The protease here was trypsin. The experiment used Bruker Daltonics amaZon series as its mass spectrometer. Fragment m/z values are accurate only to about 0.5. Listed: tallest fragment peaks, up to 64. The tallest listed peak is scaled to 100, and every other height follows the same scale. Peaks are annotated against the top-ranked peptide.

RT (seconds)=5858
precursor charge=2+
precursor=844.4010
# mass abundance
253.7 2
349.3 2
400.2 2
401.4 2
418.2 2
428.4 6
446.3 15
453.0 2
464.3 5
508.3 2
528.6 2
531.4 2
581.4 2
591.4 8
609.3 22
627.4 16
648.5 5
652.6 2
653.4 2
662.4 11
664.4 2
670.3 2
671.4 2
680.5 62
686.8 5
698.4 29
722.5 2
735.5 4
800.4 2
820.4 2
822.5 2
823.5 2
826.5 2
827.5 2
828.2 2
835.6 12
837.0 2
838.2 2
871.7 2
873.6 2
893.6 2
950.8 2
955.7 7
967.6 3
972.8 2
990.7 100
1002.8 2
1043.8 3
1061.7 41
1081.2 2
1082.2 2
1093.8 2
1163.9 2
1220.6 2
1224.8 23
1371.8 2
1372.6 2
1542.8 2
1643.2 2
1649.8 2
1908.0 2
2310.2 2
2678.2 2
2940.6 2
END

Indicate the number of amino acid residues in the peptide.
Its length is 17 residues.

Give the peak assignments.
349.3	y3 +MAK
648.5	y6 +AVE
735.5	y7 +S
822.5	y8 +S
893.6	y9 +A
990.7	y10 +P
1061.7	y11 +A
1224.8	y12 +Y
1371.8	y13 +F
686.8	y13^2
464.3	b5
627.4	b6 +Y
698.4	b7 +A
1043.8	y11-H2O
446.3	b5-H2O
609.3	b6-H2O
680.5	b7-H2O
670.3	a7
835.6	parent-H2O^2
1372.6	y13+i

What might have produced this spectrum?
TGSAFYAPASSAVEMAK - secure, 99%

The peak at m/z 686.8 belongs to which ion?
m/z 686.8 is labelled y13^2, which refers to the last 13 residues (FYAPASSAVEMAK), charge 2+.